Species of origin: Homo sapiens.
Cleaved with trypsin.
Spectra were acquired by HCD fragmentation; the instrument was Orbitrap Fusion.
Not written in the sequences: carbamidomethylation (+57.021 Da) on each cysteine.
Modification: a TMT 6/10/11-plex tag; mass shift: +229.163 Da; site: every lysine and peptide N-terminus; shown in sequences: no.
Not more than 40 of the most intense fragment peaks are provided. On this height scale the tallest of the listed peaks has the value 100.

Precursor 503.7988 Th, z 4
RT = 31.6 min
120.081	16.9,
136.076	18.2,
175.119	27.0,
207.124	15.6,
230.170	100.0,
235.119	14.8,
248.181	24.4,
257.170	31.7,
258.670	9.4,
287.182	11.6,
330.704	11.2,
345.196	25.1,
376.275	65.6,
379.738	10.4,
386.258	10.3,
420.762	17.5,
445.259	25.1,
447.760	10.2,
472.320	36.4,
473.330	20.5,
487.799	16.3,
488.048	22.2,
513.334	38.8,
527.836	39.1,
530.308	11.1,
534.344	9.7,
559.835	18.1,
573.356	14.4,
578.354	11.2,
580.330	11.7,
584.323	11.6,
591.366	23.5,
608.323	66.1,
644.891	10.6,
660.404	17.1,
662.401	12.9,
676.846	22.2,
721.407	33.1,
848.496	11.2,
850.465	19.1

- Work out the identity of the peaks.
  {"y1 +K": 376.275, "y2 +H": 513.334, "y2^2": 257.170, "y3 +F": 660.404, "y3^2": 330.704, "y5^2 +PH": 447.760, "b1 +N[Deamidated]": 345.196, "b6^2": 559.835, "b4-CH4SO": 584.323, "precursor-CH4SO^4": 487.799, "imm(F)": 120.081, "cleaved tag": 230.170, "precursor-CH4SO^4 M+1": 488.048}

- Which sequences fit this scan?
  N[Deamidated]GM[Oxidation]VLKPHFHK [0.99]

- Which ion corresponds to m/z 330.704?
  The peak at m/z 330.704 is assigned to y3^2, which represents the last 3 residues (FHK), charge 2+.

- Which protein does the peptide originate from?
  Large ribosomal subunit protein eL13 (RPL13, P26373), residues 6 to 16.

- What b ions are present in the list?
  b1 and b6.